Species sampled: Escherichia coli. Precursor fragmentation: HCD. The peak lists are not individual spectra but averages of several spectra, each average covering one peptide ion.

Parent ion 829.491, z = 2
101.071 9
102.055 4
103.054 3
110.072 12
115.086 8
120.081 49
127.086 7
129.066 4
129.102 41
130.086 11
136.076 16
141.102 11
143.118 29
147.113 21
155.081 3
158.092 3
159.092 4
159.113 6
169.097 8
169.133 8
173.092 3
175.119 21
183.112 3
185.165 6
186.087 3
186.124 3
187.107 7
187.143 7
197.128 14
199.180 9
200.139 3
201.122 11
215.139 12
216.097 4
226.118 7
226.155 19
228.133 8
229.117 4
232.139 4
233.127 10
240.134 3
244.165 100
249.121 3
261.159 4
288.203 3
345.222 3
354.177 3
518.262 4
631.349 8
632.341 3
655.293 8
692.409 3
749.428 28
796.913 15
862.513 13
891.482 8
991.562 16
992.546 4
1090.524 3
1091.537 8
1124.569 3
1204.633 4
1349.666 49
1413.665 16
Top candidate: VAGIRAVEIGSFLLGR
Confidence: very strong
Modifications: none | Monoisotopic mass: 1656.9675 Da | Matched intensity: 25% | Bonds covered: 8 of 15 | Source protein: Tryptophanase (tnaA, P0A853)
Interpreted peaks:
immonium E 102.055
immonium F 120.081
a2+ 143.118
y1-NH3+ 158.092
y1+ 175.119
a3+ 200.139
b3+ 228.133
y2+ 232.139
y3+ 345.222
y6+ 692.409
y7+ 749.428
y8+ 862.513
y9+ 991.562